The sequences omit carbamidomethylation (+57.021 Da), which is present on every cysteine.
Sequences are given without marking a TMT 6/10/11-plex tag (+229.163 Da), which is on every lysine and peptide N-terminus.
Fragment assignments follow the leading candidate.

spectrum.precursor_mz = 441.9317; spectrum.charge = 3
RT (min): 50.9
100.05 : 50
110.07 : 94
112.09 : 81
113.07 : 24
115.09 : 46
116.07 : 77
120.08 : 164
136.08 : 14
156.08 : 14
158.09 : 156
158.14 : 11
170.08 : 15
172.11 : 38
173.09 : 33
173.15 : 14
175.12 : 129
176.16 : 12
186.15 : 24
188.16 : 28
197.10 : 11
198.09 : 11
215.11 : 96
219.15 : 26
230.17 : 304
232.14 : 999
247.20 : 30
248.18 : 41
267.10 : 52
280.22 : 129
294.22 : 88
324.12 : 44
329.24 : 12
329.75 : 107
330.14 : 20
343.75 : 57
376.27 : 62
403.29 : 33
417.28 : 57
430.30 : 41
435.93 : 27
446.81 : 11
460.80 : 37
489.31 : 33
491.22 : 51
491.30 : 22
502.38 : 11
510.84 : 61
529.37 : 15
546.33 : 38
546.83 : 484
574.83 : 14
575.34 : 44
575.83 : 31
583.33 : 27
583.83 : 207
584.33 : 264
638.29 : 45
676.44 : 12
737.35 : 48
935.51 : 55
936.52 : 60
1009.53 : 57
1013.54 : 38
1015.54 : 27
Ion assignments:
mz,ion
175.12,y1
232.14,y2
491.22,y5
638.29,y6
737.35,y7
294.22,b1^2
343.75,b2^2
417.28,b3^2
460.80,b4^2
489.31,b5^2
546.83,b6^2
575.34,b7^2
158.09,y1-NH3
215.11,y2-NH3
330.14,y3-NH3
435.93,p-H2O^3
112.09,R-NH3 immonium
120.08,F immonium
230.17,cleaved tag
Candidate: KVFSGDGR (confidence 99%)
Formula: C53[13C]8H100N14[15N]2O16
Monoisotopic mass: 1322.7712 Da
Precursor mass error: +1.5 ppm
Matched intensity: 59%
Protein match: Complement component C7 (C7, A0ABI7YWA4)
Location: 188-195
Precursor neutral mass: 1322.773 Da
Residues the ladder does not order: none

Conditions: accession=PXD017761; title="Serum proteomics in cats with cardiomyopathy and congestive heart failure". Sample source (organism): Felis catus. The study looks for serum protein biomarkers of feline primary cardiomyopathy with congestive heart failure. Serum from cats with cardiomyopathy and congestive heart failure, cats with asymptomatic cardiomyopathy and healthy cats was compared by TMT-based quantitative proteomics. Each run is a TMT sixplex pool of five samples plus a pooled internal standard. Sample conditions: material: serum. Enzymatic digestion was performed using trypsin. Measurements were performed with Q Exactive as the instrument.